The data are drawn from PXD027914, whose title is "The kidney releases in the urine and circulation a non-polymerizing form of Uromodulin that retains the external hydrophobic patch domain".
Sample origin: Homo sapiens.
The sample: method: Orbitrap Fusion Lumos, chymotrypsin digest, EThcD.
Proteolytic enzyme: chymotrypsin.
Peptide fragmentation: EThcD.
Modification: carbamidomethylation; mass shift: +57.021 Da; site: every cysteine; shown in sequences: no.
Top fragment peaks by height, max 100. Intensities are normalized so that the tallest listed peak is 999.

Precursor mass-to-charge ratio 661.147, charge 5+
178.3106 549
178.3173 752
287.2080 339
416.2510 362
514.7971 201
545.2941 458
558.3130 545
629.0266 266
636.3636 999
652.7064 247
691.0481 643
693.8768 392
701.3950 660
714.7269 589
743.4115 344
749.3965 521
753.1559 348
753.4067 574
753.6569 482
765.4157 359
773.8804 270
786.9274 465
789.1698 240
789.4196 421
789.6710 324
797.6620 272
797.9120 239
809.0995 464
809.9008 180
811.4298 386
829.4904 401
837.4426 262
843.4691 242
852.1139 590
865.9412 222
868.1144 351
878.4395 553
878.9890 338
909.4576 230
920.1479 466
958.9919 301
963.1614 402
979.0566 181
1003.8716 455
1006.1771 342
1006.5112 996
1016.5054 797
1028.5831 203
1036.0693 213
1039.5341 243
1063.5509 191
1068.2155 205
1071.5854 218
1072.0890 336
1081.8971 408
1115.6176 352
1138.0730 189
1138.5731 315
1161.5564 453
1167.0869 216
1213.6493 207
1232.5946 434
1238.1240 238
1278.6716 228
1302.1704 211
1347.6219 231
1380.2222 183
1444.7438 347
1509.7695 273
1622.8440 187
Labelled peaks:
m/z 636.3636: c12++
m/z 1006.5112: z29+++ isotope
m/z 1016.5054: z20++
m/z 701.3950: c6
m/z 691.0481: c20+++
m/z 852.1139: c25+++
m/z 714.7269: c21+++
m/z 878.4395: z8
m/z 558.3130: c11++
m/z 749.3965: z7
m/z 920.1479: z27+++
m/z 786.9274: c15++
m/z 809.0995: c24+++
m/z 545.2941: c5
m/z 1003.8716: c29+++
m/z 1161.5564: z11
m/z 1232.5946: z12
m/z 963.1614: z28+++
m/z 829.4904: c7
m/z 693.8768: c13++
m/z 416.2510: c4
m/z 765.4157: y7
m/z 1115.6176: c11
m/z 868.1144: z26+++
m/z 743.4115: c14++
m/z 1006.1771: z29+++
m/z 287.2080: c3
m/z 878.9890: c17++
m/z 1072.0890: c21++ isotope
m/z 1138.5731: z22++ isotope
m/z 958.9919: z19++
m/z 773.8804: z15++
m/z 629.0266: c18+++
m/z 652.7064: c19+++
m/z 843.4691: c16++
m/z 1347.6219: z13
m/z 909.4576: z18++
m/z 865.9412: z17++
m/z 1071.5854: c21++
m/z 1036.0693: c20++
m/z 1068.2155: y31+++
m/z 1028.5831: c10
m/z 514.7971: c10++
m/z 1138.0730: z22++
Rank 1: VAVEERKAAGSRDVSLAKADAAPDEKVLDSGF
Match confidence: secure, 99%
Chemical formula: C141H233N41O50 | Calculated monoisotopic mass: 3300.6950 Da | Intensity explained: 69% | Bond coverage: 21 of 31 | From protein: Polymeric immunoglobulin receptor (PIGR, P01833) | Protein positions: 560-591 | Protein's organism: Homo sapiens